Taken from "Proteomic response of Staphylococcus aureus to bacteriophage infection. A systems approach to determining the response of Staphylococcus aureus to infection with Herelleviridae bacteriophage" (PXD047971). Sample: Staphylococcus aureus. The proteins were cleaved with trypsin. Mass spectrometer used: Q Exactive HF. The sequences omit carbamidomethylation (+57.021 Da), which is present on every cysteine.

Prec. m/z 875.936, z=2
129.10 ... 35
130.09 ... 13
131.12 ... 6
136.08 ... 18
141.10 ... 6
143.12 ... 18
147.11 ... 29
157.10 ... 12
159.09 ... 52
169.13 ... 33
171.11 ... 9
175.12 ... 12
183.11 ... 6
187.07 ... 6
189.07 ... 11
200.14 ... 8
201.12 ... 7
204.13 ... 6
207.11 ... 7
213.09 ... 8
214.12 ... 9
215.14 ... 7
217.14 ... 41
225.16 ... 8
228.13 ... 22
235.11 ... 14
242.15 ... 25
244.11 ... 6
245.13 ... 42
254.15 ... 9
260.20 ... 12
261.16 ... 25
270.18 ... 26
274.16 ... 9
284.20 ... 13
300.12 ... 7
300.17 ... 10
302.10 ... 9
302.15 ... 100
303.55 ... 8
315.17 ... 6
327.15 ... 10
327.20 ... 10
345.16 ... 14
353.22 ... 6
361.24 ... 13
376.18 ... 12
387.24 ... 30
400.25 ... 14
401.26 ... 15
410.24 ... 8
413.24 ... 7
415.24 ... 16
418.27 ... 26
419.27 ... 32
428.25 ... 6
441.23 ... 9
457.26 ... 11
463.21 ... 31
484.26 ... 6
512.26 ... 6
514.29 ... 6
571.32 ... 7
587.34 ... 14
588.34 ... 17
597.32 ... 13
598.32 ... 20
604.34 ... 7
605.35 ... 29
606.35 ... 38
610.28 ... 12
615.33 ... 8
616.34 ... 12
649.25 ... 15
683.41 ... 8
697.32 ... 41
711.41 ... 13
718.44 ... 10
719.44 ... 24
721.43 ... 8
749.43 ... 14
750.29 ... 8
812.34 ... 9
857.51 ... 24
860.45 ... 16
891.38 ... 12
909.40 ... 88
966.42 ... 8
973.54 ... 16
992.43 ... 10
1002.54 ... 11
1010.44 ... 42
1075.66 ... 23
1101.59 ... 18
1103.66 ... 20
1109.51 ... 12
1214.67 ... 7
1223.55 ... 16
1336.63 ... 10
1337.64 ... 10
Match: IMGILNVTPDSFSDGGK (0.99)
PTMs: none
Matched intensity: 42%
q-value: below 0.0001
Stretches of unproven order: I1-M2
Interpreted peaks: y1 at 147.11, y2 at 204.13, y3 at 261.16, y4 at 376.18, y5 at 463.21, y6 at 610.28, y7 at 697.32, y8 at 812.34, y9 at 909.40, y10 at 1010.44, y11 at 1109.51, y12 at 1223.55, y13 at 1336.63, b2 at 245.13, b3 at 302.15, b4 at 415.24, y1-H2O at 129.10, y1-NH3 at 130.09, y9-H2O at 891.38, y10-H2O at 992.43, a2 at 217.14, a3 at 274.16, a4 at 387.24, GIL internal at 284.20, PDS internal at 300.12, NVT internal at 315.17, LNV internal at 327.20, LNVT internal at 428.25, PDSFSD internal at 649.25, y13 iso1 at 1337.64